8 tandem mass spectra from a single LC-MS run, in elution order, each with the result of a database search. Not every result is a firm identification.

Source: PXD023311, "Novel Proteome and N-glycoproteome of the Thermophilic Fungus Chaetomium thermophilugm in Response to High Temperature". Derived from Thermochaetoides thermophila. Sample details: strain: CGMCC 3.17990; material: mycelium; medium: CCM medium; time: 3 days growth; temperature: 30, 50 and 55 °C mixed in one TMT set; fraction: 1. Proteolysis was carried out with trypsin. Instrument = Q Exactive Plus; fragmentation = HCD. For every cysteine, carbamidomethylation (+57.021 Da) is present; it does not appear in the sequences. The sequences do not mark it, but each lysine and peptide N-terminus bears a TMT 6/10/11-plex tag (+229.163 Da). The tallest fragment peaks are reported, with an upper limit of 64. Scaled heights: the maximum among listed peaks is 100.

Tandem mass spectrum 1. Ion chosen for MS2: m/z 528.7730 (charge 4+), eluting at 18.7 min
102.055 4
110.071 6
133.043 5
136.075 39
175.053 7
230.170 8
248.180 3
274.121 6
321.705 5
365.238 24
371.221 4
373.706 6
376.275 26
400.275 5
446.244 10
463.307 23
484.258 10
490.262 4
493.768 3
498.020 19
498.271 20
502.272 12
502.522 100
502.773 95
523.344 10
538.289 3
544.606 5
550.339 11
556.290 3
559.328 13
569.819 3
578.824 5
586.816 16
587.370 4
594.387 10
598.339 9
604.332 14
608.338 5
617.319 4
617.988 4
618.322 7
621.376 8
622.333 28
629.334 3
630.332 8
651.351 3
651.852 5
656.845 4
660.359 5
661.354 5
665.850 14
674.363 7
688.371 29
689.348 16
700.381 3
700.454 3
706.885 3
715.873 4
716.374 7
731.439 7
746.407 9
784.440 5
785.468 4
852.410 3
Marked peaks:
376.275	y1 +K
523.344	y2 +F
731.439	y4 +HA
538.289	y7^2+ +DTQ
586.816	y8^2+ +P
630.332	y9^2+ +S
400.275	b2 +GL
689.348	b4 +EC
852.410	b5 +Y
661.354	a4
102.055	Imm-E
110.071	Imm-H
133.043	Imm-C(cam)
136.075	Imm-Y
230.170	whole tag
Best candidate: GLECYSPDTQHAFK selected as M+1
Probability correct: 0.99
Cleavages seen: 8 of 13; From protein: leucine--tRNA ligase (CTHT_0015400, G0S1Z5)

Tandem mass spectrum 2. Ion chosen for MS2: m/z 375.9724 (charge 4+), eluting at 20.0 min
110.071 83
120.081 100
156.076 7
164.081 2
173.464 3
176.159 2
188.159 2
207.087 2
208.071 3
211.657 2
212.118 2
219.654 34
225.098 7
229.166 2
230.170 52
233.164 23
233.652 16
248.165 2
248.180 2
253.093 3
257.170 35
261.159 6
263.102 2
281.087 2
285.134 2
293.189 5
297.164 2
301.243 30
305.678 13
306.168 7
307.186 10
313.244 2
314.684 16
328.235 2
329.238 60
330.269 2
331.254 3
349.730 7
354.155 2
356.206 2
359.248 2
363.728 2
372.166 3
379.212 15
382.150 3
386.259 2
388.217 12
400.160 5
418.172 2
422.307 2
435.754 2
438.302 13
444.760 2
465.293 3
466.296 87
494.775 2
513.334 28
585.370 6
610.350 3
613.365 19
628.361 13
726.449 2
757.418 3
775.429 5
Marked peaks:
513.334	y2 +HK
257.170	y2^2+
628.361	y3 +N[Deamidated]
314.684	y3^2+
775.429	y4 +F
388.217	y4^2+
444.760	y5^2+ +I
329.238	b1 +V
466.296	b2 +H
233.652	b2^2+
613.365	b3 +F
307.186	b3^2+
726.449	b4 +I
363.728	b4^2+
494.775	b6^2+ +FN[Deamidated]
359.248	y1-NH3
610.350	y3-H2O
306.168	y3-NH3^2+
757.418	y4-H2O
301.243	a1
438.302	a2
585.370	a3
225.098	internal N[Deamidated]H-CO
233.164	internal FI-CO
253.093	internal N[Deamidated]H
261.159	internal FI
263.102	internal FN[Deamidated]
285.134	internal HF
400.160	internal FN[Deamidated]H
110.071	Imm-H
120.081	Imm-F
230.170	whole tag
Best candidate: VHFIFN[Deamidated]HK
Probability correct: 0.99
Cleavages seen: 6 of 7; From protein: Calnexin-like protein (CTHT_0053590, G0SBH4)

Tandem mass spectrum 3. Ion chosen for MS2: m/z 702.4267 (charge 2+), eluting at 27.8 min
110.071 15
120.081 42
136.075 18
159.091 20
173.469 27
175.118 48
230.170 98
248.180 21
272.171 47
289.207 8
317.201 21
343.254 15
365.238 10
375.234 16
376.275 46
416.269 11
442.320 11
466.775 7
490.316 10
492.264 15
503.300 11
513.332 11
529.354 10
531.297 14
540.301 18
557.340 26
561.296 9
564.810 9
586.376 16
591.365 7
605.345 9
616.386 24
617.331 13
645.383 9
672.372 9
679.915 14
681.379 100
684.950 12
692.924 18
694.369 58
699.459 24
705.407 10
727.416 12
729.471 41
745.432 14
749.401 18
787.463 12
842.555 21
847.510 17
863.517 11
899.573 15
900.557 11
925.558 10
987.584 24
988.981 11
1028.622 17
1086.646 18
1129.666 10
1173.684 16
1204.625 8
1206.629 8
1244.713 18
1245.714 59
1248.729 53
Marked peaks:
175.118	y1 +R
375.234	y3 +TV
561.296	y5 +GE
787.463	y7 +LL
900.557	y8 +L
987.584	y9 +S
1086.646	y10 +V
317.201	b1 +S
416.269	b2 +V
503.300	b3 +S
616.386	b4 +L
729.471	b5 +L
842.555	b6 +L
899.573	b7 +G
1028.622	b8 +E
1129.666	b9 +T
289.207	a1
692.924	parent-H2O^2+
230.170	whole tag
Best candidate: SVSLLLGETVR selected as M+1
Probability correct: 0.99
Cleavages seen: 10 of 10; From protein: Sulfate adenylyltransferase (MET3, G0S120)

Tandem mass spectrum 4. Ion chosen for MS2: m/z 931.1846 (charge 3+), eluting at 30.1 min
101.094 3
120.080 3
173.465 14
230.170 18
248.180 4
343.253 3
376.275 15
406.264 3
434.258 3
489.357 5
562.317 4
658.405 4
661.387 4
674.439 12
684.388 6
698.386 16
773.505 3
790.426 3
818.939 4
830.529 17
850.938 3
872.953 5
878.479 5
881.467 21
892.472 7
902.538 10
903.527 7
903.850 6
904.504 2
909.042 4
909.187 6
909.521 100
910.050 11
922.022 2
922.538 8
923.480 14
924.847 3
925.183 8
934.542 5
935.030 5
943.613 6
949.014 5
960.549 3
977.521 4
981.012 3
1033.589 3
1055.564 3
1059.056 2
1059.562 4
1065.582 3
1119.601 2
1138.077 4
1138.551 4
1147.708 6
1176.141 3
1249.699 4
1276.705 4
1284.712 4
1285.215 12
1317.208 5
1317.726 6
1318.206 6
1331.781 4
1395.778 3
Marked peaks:
376.275	y1 +K
489.357	y2 +L
674.439	y4 +GQ
773.505	y5 +V
830.529	y6 +G
943.613	y7 +I
1147.708	y9 +GF
934.542	y13^2+
1065.582	y15^2+ +FD
434.258	b2 +GF
562.317	b3 +Q
661.387	b4 +V
923.480	b6 +FD
1395.778	b8 +KD
698.386	b8^2+
850.938	b11^2+ +M[Oxidation]TG
981.012	b13^2+ +FI
1059.056	b15^2+ +GV
1331.781	y11-CH4SO
902.538	y13-CH4SO^2+
1033.589	y15-CH4SO^2+
406.264	a2
909.521	parent-CH4SO^3+
924.847	parent-H2O^3+
925.183	parent-NH3^3+
120.080	Imm-F
230.170	whole tag
1059.562	b15^2+ M+1
Best candidate: GFQVFDKDM[Oxidation]TGFIGVGQLK selected as M+1
Probability correct: 0.99
Cleavages seen: 13 of 18; From protein: Calmodulin (CTHT_0036700, G0S7L0)

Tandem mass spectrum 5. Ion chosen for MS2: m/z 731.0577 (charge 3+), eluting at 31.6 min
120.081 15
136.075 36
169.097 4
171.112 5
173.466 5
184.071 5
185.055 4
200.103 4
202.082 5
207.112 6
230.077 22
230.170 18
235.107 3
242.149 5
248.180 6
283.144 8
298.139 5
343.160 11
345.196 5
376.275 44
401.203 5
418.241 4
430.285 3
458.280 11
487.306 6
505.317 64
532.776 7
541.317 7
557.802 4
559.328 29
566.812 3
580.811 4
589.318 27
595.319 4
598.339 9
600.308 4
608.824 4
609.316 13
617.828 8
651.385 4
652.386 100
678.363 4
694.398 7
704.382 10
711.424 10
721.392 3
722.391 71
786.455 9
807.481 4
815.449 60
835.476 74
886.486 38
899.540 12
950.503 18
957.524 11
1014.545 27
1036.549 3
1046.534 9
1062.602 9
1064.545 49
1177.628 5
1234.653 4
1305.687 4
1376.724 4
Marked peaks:
376.275	y1 +K
505.317	y2 +E
652.386	y3 +F
815.449	y4 +Y
886.486	y5 +A
957.524	y6 +A
1014.545	y7 +G
345.196	b1 +D
458.280	b2 +I
559.328	b3 +T
722.391	b4 +Y
835.476	b5 +L
950.503	b6 +N[Deamidated]
1064.545	b7 +N
1177.628	b8 +L
1234.653	b9 +G
1305.687	b10 +A
1376.724	b11 +A
487.306	y2-H2O
541.317	b3-H2O
704.382	b4-H2O
1046.534	b7-H2O
430.285	a2
694.398	a4
807.481	a5
1036.549	a7
171.112	internal LG
200.103	internal GAA
202.082	internal N[Deamidated]N-CO
207.112	internal AY-CO
230.077	internal N[Deamidated]N
235.107	internal AY
242.149	internal LGA
343.160	internal LN[Deamidated]N
120.081	Imm-F
136.075	Imm-Y
230.170	whole tag
Best candidate: DITYLN[Deamidated]NLGAAYFEK
Probability correct: 0.98
Cleavages seen: 14 of 14; From protein: Putative heat shock protein (CTHT_0055270, G0SBY8)

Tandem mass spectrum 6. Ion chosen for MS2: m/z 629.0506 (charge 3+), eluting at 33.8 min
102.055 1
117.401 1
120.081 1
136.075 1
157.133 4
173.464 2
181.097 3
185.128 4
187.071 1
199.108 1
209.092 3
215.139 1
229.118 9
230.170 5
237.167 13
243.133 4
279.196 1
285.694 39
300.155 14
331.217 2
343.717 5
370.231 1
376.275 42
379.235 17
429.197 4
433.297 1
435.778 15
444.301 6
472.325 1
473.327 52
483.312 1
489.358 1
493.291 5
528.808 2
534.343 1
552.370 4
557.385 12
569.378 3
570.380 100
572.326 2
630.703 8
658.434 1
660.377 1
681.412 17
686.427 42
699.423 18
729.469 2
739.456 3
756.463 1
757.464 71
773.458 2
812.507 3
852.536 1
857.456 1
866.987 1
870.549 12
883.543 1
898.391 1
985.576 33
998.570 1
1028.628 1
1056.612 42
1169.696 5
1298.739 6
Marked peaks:
331.217	y2 +RR
444.301	y3 +I
557.385	y4 +I
279.196	y4^2+
686.427	y5 +E
343.717	y5^2+
985.576	y8 +VAE
493.291	y8^2+
1056.612	y9 +A
528.808	y9^2+
534.343	b8^2+
300.155	internal VEA
429.197	internal VAEE
102.055	Imm-E
230.170	whole tag
Best candidate: IVRVEAVAEEIIRR selected as M+3
Probability correct: 0.90
Cleavages seen: 7 of 13; From protein: Glutamine synthetase (CTHT_0063010, G0SEA0)

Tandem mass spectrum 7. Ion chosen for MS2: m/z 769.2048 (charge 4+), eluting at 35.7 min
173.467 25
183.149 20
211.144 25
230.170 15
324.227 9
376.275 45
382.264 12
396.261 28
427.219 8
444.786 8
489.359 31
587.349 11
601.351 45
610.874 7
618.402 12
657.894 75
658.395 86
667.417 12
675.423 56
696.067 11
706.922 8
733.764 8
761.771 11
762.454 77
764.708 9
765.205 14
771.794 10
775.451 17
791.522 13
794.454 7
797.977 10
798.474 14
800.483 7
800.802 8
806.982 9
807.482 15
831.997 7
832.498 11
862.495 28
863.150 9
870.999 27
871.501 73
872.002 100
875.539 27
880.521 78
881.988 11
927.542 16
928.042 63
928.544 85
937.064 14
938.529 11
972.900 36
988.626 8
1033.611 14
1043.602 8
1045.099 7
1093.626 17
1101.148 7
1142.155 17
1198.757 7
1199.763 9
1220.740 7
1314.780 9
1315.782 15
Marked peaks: no ion series assigned
Best candidate: unknown

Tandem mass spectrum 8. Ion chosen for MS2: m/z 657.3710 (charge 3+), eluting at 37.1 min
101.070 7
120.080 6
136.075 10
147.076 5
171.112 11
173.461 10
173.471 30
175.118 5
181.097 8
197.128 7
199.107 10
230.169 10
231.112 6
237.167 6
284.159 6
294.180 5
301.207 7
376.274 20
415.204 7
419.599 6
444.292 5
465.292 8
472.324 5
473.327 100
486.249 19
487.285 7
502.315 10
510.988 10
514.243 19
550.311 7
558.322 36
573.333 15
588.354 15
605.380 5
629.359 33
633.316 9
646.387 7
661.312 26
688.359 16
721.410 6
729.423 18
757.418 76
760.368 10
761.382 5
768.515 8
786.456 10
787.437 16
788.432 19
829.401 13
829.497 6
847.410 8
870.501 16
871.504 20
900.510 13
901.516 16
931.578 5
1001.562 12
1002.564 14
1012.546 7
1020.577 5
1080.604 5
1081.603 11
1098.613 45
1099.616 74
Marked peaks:
175.118	y1 +R
444.292	y4 +VLG
573.333	y5 +E
688.359	y6 +D
900.510	y8 +LV
1001.562	y9 +T
1098.613	y10 +P
301.207	b1 +A
487.285	b2 +W
558.322	b3 +A
629.359	b4 +A
757.418	b5 +Q
870.501	b6 +I
1080.604	y10-H2O
729.423	a5
101.070	Imm-Q
230.169	whole tag
871.504	b6 M+1
901.516	y8 M+1
1002.564	y9 M+1
1081.603	y10-H2O M+1
1099.616	y10 M+1
Best candidate: AWAAQIPTLVDEVLGR selected as M+2
Probability correct: 0.90
Cleavages seen: 12 of 15; From protein: LEM-like domain-containing protein (CTHT_0059670, G0SET8)